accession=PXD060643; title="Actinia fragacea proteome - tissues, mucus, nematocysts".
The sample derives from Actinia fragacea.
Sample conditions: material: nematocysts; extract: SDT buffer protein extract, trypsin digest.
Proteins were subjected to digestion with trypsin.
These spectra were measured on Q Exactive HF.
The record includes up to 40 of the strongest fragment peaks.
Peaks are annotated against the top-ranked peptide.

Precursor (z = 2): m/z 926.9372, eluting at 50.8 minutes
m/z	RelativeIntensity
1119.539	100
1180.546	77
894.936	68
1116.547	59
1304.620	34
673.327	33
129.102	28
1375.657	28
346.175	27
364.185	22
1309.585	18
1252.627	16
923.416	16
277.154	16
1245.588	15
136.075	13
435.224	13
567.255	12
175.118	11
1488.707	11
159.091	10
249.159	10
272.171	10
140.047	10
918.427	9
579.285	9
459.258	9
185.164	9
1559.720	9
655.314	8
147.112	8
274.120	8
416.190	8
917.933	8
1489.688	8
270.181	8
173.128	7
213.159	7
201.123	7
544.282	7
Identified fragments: 175.118 y1; 272.171 y2; 1180.546 y9; 1309.585 y10; 544.282 b5; 673.327 b6; 1116.547 y9-CH4SO; 1245.588 y10-CH4SO; 1559.720 y13-CH4SO; 655.314 b6-H2O; 894.936 parent-CH4SO^2+; 917.933 parent-H2O^2+; 918.427 parent-NH3^2+; 416.190 internal-TAGW; 136.075 immonium Y; 159.091 immonium W
Plausible peptides:
1. KTAGWEPC[+57.0215]VEM[+15.9949]LYPR (confidence 0.90)
PTMs: carbamidomethylation on C8 and oxidation on M11
Theoretical neutral mass: 1851.8648 Da
Mass error: -2.7 ppm
Intensity explained: 46%
Backbone bonds with an ion: 4 of 14
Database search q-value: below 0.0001
Observed mass: 1851.860 Da
Residues whose order the peaks leave open: K1-W5, P7-Y13
Probable second peptide in the scan: IYSIAGQPVTQDEFQR, charge 2, m/z 926.46; its peaks: 277.154 b2; 364.185 b3; 579.285 y4; 923.416 y7; 1119.539 y9; 1304.620 y11; 1375.657 y12